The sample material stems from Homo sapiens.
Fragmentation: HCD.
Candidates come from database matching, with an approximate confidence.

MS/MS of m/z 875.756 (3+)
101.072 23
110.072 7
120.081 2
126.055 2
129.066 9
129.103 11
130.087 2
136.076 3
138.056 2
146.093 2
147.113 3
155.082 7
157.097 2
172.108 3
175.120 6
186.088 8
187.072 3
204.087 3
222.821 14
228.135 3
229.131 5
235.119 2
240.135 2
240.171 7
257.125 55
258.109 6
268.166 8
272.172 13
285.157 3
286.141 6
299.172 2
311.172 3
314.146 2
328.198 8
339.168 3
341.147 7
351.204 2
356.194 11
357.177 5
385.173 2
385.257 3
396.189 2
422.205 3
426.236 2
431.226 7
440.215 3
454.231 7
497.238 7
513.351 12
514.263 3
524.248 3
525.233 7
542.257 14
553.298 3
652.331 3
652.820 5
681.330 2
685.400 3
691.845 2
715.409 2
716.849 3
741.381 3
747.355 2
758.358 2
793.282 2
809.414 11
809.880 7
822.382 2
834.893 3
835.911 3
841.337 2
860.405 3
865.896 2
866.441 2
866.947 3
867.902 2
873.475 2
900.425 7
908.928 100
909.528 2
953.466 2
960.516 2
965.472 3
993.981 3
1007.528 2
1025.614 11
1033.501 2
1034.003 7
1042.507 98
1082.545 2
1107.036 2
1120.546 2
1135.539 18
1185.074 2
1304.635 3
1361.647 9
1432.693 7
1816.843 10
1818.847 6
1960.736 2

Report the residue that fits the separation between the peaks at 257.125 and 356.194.
The gap equals 99.069 and corresponds to valine (V), which has a residue mass of 99.068.

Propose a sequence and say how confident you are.
AGQVGEPGIPTGEAGPSC[Carbamidomethyl]SSASDKLPR, probability 99%

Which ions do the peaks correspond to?
908.93 y18++, 1042.51 y21++, 257.13 b3, 101.07 a2, 1135.54 y23++, 542.26 b6, 272.17 y2, 513.35 y4, 129.10 int. VG-CO, 356.19 b4, 809.41 b9, 1816.84 y18, 1361.65 y13, 129.07 b2, 328.20 a4, 268.17 int. PGI, 186.09 int. GQ, 1432.69 y14, 341.15 int. GEPG, 900.43 y18-NH3++, 809.88 y16++, 155.08 int. PG, 525.23 b6-NH3, 1034.00 y21-NH3++, 258.11 int. GEA, 175.12 y1, 286.14 int. VGE, 652.82 y12++, 229.13 a3, 965.47 y19++, 993.98 y20++, 716.85 y14++, 860.41 y17++, 1304.64 y12, 385.26 y3, 339.17 b4-NH3, 285.16 int. GQV, 228.14 int. QV, 187.07 int. GE, 524.25 b6-H2O, 514.26 a6, 385.17 int. PTGE, 1107.04 y22++, 1007.53 b11, 1033.50 y21-H2O++, 157.10 int. VG, 715.41 y6, 1120.55 y10, 396.19 b5-NH3, 1185.07 y24++, 681.33 y13++, 960.52 y9, 873.48 y8

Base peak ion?
At m/z 908.928 the ion is y18++, which denotes the last 18 residues (PTGEAGPSCSSASDKLPR), charge 2+.

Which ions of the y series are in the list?
y1, y2, y3, y4, y6, y8, y9, y10, y12, y13, y14, y16, y17, y18, y19, y20, y21, y22, y23 and y24.

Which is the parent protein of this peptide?
Protein phosphatase 1G (PPM1G, O15355), residues 224 to 250.

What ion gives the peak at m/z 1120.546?
m/z 1120.546 is due to y10, that is, the last 10 residues (CSSASDKLPR), charge 1+.